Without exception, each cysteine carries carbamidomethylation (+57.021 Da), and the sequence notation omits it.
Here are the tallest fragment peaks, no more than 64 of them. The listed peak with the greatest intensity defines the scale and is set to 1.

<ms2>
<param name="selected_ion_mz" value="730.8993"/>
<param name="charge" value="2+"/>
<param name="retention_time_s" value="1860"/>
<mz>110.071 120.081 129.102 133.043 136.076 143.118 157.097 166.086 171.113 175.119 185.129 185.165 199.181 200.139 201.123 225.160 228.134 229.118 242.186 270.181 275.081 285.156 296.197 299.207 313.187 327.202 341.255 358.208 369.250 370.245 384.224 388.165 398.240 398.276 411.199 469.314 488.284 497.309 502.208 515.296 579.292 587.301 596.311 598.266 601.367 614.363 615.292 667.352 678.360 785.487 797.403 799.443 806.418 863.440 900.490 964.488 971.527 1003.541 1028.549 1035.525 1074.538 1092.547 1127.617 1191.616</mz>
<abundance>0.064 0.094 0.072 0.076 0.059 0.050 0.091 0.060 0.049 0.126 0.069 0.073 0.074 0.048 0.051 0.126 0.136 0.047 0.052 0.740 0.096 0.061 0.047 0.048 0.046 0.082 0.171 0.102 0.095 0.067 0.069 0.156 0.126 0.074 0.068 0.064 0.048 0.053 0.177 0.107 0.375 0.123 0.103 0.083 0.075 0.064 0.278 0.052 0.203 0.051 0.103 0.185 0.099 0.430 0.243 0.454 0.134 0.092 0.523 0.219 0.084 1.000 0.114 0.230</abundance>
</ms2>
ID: VGIVGATGQVGTVM(ox)R (confidence 99%)
Calculated mass: 1459.7817 Da | Precursor mass error: +1.6 ppm | Intensity explained: 72% | Backbone bonds with an ion: 10 of 14 | Precursor neutral mass: 1459.784 Da
What each peak is: 175.119: y(1), 579.292: y(5), 678.360: y(6), 806.418: y(7), 863.440: y(8), 964.488: y(9), 1035.525: y(10), 1092.547: y(11), 1191.616: y(12), 596.311: y(12)^2, 157.097: b(2), 270.181: b(3), 369.250: b(4), 497.309: b(6), 515.296: y(5)-CH4SO, 614.363: y(6)-CH4SO, 799.443: y(8)-CH4SO, 900.490: y(9)-CH4SO, 971.527: y(10)-CH4SO, 1028.549: y(11)-CH4SO, 1074.538: y(11)-H2O, 1127.617: y(12)-CH4SO, 587.301: y(12)-H2O^2, 129.102: a(2), 242.186: a(3), 341.255: a(4), 469.314: a(6), 143.118: internal GI-CO, 171.113: internal GI, 200.139: internal QV-CO, 201.123: internal TV, 228.134: internal QV, 285.156: internal GQV, 327.202: internal GIVG

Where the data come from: Peptides were produced with trypsin as the protease. The instrument in this experiment was Orbitrap Exploris 480; ions were fragmented by HCD.